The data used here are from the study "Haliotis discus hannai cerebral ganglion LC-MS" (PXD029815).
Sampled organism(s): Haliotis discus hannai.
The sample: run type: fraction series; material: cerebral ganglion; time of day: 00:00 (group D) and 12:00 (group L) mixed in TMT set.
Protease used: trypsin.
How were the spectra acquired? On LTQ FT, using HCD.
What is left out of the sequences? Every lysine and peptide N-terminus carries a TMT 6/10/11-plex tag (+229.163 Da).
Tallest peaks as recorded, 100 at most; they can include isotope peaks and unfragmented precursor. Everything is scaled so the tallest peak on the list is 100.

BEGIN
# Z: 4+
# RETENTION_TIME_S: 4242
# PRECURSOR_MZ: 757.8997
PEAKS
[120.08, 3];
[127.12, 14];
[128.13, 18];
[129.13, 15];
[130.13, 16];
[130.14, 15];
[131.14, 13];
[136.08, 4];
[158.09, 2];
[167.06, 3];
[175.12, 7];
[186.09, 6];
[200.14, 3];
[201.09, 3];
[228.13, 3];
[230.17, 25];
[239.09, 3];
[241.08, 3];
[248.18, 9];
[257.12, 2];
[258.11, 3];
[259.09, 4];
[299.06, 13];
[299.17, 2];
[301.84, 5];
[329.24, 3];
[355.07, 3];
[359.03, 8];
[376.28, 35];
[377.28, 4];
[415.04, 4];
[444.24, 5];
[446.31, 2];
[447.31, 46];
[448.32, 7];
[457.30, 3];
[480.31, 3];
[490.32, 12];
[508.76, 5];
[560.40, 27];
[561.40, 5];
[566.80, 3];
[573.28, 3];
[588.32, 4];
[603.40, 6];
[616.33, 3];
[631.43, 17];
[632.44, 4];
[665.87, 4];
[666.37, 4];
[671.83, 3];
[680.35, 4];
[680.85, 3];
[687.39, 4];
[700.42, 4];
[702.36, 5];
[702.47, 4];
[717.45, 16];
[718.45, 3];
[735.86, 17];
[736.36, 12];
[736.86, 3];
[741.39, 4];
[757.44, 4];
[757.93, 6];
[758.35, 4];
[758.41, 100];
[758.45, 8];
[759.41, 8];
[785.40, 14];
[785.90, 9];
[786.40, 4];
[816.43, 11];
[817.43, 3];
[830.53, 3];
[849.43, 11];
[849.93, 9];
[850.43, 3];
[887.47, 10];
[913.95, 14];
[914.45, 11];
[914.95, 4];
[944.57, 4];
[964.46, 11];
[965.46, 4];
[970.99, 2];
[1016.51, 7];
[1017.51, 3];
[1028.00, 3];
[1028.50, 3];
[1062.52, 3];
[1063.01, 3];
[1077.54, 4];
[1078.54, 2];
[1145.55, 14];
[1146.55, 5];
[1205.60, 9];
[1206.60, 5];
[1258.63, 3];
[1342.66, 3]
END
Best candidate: TQENFDLQHQVQELDSANAALAK, secure, 99%
Modified residues: only the fixed ones | Precursor mass error: +1.0 ppm | Explained intensity: 55% | Cleavages seen: 16 of 22 | Observed mass: 3027.570 Da | Cleavage: one end was not made by the enzyme | Residues the ladder does not order: T1-E3, Q12-E13, L14-D15, S16-N18
Peak assignments:
  376.28 y1
  447.31 y2
  560.40 y3
  631.43 y4
  702.47 y5
  588.32 b3
  702.36 b4
  849.43 b5
  964.46 b6
  1077.54 b7
  1205.60 b8
  1342.66 b9
  671.83 b9²⁺
  735.86 b10²⁺
  785.40 b11²⁺
  913.95 b13²⁺
  1028.00 b15²⁺
  1062.52 b16-H2O²⁺
  158.09 internal AN-CO
  186.09 internal AN
  200.14 internal QV-CO
  228.13 internal QV
  257.12 internal ANA
  258.11 internal QE
  120.08 imm(F)
  230.17 tag ion
  127.12 reporter ion
  128.13 reporter ion
  129.13 reporter ion
  130.13 reporter ion
  130.14 reporter ion
  131.14 reporter ion
  377.28 y1 isotope
  448.32 y2 isotope
  561.40 y3 isotope
  632.44 y4 isotope
  736.36 b10²⁺ isotope
  736.86 b10²⁺ 2nd isotope
  785.90 b11²⁺ isotope
  786.40 b11²⁺ 2nd isotope
  850.43 b5 isotope
  914.45 b13²⁺ isotope
  914.95 b13²⁺ 2nd isotope
  965.46 b6 isotope
  1028.50 b15²⁺ isotope
  1063.01 b16-H2O²⁺ isotope
  1078.54 b7 isotope
  1206.60 b8 isotope